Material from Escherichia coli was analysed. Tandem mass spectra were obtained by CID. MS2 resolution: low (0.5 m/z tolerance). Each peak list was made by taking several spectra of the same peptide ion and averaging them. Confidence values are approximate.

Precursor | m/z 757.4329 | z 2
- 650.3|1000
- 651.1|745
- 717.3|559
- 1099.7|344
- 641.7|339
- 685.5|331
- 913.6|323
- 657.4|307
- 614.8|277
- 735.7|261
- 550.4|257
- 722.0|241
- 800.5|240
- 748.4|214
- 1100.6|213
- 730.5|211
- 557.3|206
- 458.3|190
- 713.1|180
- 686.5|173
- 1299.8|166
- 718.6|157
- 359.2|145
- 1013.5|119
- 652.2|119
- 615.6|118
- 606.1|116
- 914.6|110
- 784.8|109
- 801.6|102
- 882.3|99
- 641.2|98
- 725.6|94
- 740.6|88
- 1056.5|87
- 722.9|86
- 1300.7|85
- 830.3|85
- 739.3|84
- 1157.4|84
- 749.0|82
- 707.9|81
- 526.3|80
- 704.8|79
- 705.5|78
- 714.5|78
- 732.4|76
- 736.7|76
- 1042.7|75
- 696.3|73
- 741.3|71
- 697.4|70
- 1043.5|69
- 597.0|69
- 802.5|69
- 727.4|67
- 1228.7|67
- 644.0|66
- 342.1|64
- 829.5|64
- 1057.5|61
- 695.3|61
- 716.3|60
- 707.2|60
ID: TIAEGELDKVVLAR (99%)
Molecular formula: C66H116N18O22; Calculated monoisotopic mass: 1512.8512 Da; Matched intensity: 47%; Bond coverage: 11 of 13; From protein: Isochorismate synthase MenF (menF, P38051); Position in protein: 182-195; Taxon: Escherichia coli; Order not shown by the fragments: L12-R14
Fragment annotation: 359.2 [y3] | 458.3 [y4] | 550.4 [y10++] | 557.3 [y5] | 614.8 [y11++] | 650.3 [y12++] | 685.5 [y6] | 686.5 [y6 13C] | 696.3 [b7-H2O] | 707.2 [y13++] | 714.5 [b7] | 748.4 [parent-H2O++] | 800.5 [y7] | 801.6 [y7 13C] | 829.5 [b8] | 913.6 [y8] | 914.6 [y8 13C] | 1042.7 [y9] | 1056.5 [b10] | 1057.5 [b10 13C] | 1099.7 [y10] | 1100.6 [y10 13C] | 1228.7 [y11] | 1299.8 [y12] | 1300.7 [y12 13C]